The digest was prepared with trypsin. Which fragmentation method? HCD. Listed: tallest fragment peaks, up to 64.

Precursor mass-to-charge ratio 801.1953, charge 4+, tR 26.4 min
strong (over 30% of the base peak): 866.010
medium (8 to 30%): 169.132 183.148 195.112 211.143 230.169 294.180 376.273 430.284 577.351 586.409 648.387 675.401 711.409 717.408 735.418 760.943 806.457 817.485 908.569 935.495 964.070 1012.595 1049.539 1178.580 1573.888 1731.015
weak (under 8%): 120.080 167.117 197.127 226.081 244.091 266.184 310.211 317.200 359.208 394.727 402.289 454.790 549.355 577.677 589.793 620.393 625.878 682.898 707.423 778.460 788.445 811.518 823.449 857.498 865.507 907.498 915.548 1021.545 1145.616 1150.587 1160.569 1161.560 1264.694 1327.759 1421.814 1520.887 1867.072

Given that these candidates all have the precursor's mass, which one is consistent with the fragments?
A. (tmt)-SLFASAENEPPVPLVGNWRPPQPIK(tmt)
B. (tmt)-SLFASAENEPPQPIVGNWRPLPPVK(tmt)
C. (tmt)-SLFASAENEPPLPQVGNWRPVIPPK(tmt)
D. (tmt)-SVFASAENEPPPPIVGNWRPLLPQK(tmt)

The answer is A.

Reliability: 99%
What each peak is: 120.080: Imm-F | 167.117: internal PP-CO | 169.132: internal PV-CO | 183.148: internal PL-CO | 195.112: internal PP | 197.127: internal PV | 211.143: internal PL | 226.081: internal EN-H2O | 230.169: intact tag | 244.091: internal EN | 294.180: internal PPV | 310.211: internal VPL | 317.200: b1 | 376.273: y1 | 402.289: a2 | 430.284: b2 | 454.790: y6^2 | 549.355: a3 | 577.351: b3 | 577.677: y13^3 | 586.409: y3 | 620.393: a4 | 625.878: y8^2 | 648.387: b4 | 675.401: y16^3 | 682.898: y9^2 | 707.423: a5 | 711.409: y10^2 | 717.408: b5-H2O | 735.418: b5 | 760.943: y11^2 | 778.460: a6 | 788.445: b6-H2O | 806.457: b6 | 811.518: y5 | 817.485: y12^2 | 857.498: y13-NH3^2 | 866.010: y13^2 | 907.498: a7 | 908.569: y6 | 915.548: y14^2 | 935.495: b7 | 964.070: y15^2 | 1012.595: y16^2 | 1021.545: a8 | 1049.539: b8 | 1150.587: a9 | 1160.569: b9-H2O | 1161.560: b9-NH3 | 1178.580: b9 | 1421.814: y10 | 1520.887: y11 | 1731.015: y13